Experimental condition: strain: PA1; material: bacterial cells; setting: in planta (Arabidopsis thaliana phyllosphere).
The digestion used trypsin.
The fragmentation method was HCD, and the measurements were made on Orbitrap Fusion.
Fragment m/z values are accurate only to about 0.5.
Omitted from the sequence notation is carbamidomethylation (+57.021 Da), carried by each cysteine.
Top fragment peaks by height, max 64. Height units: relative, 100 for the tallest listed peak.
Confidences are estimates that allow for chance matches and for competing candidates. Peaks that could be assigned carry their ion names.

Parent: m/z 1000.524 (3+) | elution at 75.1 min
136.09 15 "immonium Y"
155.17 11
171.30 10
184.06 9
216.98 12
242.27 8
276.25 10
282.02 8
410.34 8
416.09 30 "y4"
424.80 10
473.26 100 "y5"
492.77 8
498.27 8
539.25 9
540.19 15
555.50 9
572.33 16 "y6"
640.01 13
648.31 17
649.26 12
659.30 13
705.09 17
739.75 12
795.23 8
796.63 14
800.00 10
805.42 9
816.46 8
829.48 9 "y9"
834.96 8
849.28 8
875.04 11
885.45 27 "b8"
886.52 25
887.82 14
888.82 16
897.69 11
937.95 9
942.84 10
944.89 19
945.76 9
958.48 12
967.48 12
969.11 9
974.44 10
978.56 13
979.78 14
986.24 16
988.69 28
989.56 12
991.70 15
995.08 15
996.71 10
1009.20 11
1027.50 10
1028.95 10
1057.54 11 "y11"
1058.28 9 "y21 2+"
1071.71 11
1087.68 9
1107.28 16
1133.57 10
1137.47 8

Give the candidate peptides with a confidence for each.
RLDVATTQPALQLYSGNNLDGSLVGPSGR
Probability correct: 98%

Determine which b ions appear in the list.
b8.

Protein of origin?
Aldose 1-epimerase (BK022_08245, A0A1S1P7B5), residues 272 to 300; number of other genes with the same peptide: 1.